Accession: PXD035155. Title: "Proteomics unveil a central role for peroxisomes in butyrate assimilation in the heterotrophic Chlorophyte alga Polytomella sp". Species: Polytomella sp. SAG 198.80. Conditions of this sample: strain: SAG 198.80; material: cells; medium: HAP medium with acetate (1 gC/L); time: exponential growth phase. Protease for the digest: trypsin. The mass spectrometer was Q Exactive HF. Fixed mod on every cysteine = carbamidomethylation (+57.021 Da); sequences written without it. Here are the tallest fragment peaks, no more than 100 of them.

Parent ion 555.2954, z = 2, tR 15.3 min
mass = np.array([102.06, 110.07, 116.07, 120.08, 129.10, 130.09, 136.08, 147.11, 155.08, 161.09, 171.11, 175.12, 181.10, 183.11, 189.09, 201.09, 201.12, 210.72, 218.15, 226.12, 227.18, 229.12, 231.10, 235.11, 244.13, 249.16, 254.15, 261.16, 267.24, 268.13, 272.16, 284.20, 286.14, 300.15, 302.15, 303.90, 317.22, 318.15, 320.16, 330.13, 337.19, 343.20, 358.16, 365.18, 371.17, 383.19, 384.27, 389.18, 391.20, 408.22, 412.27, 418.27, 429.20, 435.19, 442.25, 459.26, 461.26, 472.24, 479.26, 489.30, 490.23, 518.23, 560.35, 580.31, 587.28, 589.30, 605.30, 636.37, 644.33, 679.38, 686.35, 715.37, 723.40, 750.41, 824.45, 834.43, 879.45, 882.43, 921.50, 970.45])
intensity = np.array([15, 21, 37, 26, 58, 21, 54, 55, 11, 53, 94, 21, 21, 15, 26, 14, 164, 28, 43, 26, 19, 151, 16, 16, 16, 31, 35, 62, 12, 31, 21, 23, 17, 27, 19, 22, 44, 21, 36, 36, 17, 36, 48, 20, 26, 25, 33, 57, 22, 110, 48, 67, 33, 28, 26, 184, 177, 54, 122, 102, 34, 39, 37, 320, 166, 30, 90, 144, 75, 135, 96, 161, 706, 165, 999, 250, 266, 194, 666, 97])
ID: STPTSFATVAK
How sure: confident, 99%
Modifications: none
Explained intensity: 50%
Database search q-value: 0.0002
Order not shown by the fragments: S1-T2
Explained peaks: 120.08 (immonium F), 129.10 (y(1)-H2O), 130.09 (y(1)-NH3), 147.11 (y(1)), 161.09 (a(2)), 171.11 (int(VA)), 189.09 (b(2)), 201.12 (y(2)-NH3), 218.15 (y(2)), 235.11 (int(SF)), 254.15 (int(ATV-H2O)), 268.13 (b(3)-H2O), 272.16 (int(ATV)), 286.14 (b(3)), 300.15 (int(TPT)), 302.15 (int(FAT-H2O)), 317.22 (y(3)), 320.16 (int(FAT)), 343.20 (int(ATVA)), 418.27 (y(4)), 461.26 (y(9)(2+)), 489.30 (y(5)), 636.37 (y(6)), 723.40 (y(7)), 824.45 (y(8)), 921.50 (y(9))